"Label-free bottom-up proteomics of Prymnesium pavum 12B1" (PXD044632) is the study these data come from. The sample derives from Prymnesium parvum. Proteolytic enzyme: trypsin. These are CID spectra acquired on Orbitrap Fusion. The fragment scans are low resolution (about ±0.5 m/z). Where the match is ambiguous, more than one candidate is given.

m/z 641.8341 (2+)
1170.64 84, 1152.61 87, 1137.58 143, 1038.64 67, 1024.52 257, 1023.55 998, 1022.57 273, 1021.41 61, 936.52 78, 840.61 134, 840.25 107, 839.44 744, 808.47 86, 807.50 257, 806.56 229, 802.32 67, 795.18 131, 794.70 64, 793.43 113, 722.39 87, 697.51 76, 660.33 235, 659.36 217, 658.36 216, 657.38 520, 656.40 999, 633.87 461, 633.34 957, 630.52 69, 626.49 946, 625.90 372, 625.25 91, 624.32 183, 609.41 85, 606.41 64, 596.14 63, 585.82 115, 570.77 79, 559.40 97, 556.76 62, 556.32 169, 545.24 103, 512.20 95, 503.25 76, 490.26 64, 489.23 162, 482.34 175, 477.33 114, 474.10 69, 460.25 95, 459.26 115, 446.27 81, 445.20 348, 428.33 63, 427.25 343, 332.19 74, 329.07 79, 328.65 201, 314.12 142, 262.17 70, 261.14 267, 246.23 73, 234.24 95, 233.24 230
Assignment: LFSEFGLNEVK (very high, 99%)
Mods: none
Monoisotopic mass: 1281.6605 Da
Mass error: -5.3 ppm
Cleavages seen: 5 of 10
Precursor neutral mass: 1281.654 Da
Stretches of unproven order: L1-F2, S3-E4, G6-L7, N8-E9, V10-K11
Assigned peaks: 1022.57 y9 | 261.14 b2 | 233.24 a2 | 806.56 y7 | 659.36 y6 | 624.32 b5 | 489.23 y4 | 459.26 b4-H2O | 477.33 b4 | 625.25 b5 iso1 | 246.23 y2 | 606.41 b5-H2O | 490.26 y4 iso1